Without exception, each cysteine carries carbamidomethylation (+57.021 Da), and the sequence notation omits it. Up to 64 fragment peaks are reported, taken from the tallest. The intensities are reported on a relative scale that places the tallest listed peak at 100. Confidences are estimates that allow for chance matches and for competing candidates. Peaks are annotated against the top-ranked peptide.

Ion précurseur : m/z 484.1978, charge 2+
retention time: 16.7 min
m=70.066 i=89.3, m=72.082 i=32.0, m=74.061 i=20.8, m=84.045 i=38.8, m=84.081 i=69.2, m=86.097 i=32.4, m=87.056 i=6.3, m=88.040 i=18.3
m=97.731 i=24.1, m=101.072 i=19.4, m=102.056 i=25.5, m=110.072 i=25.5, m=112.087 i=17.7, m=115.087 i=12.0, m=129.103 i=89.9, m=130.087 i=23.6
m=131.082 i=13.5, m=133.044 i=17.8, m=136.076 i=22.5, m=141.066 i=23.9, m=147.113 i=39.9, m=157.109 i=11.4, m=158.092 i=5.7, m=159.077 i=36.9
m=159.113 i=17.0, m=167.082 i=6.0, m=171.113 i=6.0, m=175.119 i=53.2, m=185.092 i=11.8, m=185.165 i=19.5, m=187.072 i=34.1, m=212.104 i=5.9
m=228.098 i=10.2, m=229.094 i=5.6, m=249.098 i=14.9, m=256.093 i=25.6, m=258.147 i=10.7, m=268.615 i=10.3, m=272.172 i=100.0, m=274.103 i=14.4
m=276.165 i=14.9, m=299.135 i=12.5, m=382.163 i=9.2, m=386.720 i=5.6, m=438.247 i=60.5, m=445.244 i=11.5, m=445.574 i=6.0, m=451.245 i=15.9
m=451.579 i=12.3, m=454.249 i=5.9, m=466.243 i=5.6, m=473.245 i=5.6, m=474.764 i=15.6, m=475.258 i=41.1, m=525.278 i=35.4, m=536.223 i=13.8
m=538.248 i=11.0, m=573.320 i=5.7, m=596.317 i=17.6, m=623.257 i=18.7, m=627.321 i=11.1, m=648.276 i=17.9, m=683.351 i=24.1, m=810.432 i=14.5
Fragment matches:
175.119: y1
272.172: y2
536.223: y4
268.615: y4^2
623.257: y5
187.072: b2
274.103: b3
157.109: y1-18
158.092: y1-17
438.247: y4-98
525.278: y5-98
596.317: y6-98
683.351: y7-98
382.163: y7-18^2
256.093: b3-18
159.077: a2
70.066: imm. P
88.040: imm. D
112.087: imm. R-17
Assignment: ADSASPS(ph)PR 0.99
Mass error: +0.3 ppm; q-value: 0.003; Neutral mass: 966.381 Da

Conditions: Organism of origin: Mus musculus. The sample: material: whole brain; genotype: wild type (Grb2 fl/fl control). Cleaved with trypsin. Fragmentation: HCD; instrument: Q Exactive Plus.